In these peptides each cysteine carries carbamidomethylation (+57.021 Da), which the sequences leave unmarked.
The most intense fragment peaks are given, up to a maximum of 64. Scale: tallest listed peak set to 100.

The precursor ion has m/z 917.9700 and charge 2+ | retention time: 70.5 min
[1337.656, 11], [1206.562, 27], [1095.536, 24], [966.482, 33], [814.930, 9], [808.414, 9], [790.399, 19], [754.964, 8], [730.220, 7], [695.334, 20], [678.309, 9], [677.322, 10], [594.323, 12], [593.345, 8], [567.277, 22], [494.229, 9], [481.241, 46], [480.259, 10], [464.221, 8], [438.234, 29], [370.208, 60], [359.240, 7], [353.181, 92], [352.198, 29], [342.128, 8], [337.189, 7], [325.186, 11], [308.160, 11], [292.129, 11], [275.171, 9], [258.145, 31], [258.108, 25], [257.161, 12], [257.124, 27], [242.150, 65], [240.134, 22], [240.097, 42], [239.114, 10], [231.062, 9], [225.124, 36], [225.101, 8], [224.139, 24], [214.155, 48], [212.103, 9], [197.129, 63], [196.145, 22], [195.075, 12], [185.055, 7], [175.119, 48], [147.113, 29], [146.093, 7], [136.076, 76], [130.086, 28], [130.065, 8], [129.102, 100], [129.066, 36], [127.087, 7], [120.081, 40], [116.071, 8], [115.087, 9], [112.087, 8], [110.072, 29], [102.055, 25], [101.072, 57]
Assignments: 147.11 -> y1 +K; 275.17 -> y2 +Q; 438.23 -> y3 +Y; 567.28 -> y4 +E; 695.33 -> y5 +Q; 808.41 -> y6 +L; 966.48 -> y8 +GT; 1095.54 -> y9 +E; 242.15 -> b2 +QL; 370.21 -> b3 +Q; 129.10 -> y1-H2O; 130.09 -> y1-NH3; 257.16 -> y2-H2O; 258.15 -> y2-NH3; 677.32 -> y5-H2O; 678.31 -> y5-NH3; 1206.56 -> y10-NH3; 224.14 -> b2-H2O; 225.12 -> b2-NH3; 352.20 -> b3-H2O; 353.18 -> b3-NH3; 480.26 -> b4-H2O; 481.24 -> b4-NH3; 593.35 -> b5-H2O; 594.32 -> b5-NH3; 101.07 -> a1; 214.16 -> a2; 240.10 -> int QE-H2O; 257.12 -> int QQ; 258.11 -> int QE; 292.13 -> int YQ; 102.06 -> immonium E; 136.08 -> immonium Y
Proposed peptide: QLQQLQEGTLQEYQK selected as M+1 (confidence 75%); or QLQQLQ(+0.98)EGTLQEYQK (confidence 15%)
Taxon: Homo sapiens | Measured neutral mass: 1833.925 Da (M+1 peak)

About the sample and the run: Source organism: Homo sapiens. The study maps proteome changes in primary human peripheral blood mononuclear cells after inflammatory stimulation and after treatment of activated cells with the glucocorticoid dexamethasone. This dataset holds the nuclear protein fraction of stimulated, dexamethasone-treated cells from three donors, each split into four fractions and measured twice. Sample conditions: material: peripheral blood mononuclear cells; treatment: inflammatory stimulation plus dexamethasone; extract: nuclear proteins; method: Q Exactive LC-MS/MS. The sample was digested using trypsin. Fragmentation method: HCD.